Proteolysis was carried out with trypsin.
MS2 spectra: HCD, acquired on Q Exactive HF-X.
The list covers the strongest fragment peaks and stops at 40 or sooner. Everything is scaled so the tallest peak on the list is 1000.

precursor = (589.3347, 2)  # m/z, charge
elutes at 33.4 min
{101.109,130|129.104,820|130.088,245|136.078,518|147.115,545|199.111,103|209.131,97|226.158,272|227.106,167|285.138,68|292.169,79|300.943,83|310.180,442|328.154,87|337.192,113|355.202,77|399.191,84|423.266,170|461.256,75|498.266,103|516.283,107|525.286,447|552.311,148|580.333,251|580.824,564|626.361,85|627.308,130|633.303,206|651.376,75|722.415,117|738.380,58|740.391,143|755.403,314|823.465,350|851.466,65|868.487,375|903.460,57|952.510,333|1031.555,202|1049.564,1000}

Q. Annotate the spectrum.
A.
147.115 y(1) +K
310.180 y(2) +Y
423.266 y(3) +L
552.311 y(4) +E
651.376 y(5) +V
722.415 y(6) +A
823.465 y(7) +T
952.510 y(8) +E
1049.564 y(9) +P
525.286 y(9)++
226.158 b(2) +KP
355.202 b(3) +E
626.361 b(6) +TAV
755.403 b(7) +E
868.487 b(8) +L
1031.555 b(9) +Y
516.283 b(9)++
129.104 y(1)-H2O
130.088 y(1)-NH3
292.169 y(2)-H2O
209.131 b(2)-NH3
337.192 b(3)-H2O
738.380 b(7)-NH3
851.466 b(8)-NH3
101.109 a(1)
580.333 prec-H2O++
580.824 prec-NH3++
199.111 internal PE-CO
227.106 internal PE
328.154 internal PET
399.191 internal PETA
498.266 internal PETAV
627.308 internal PETAVE
136.078 Imm-Y

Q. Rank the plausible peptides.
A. KPETAVELYK, 99%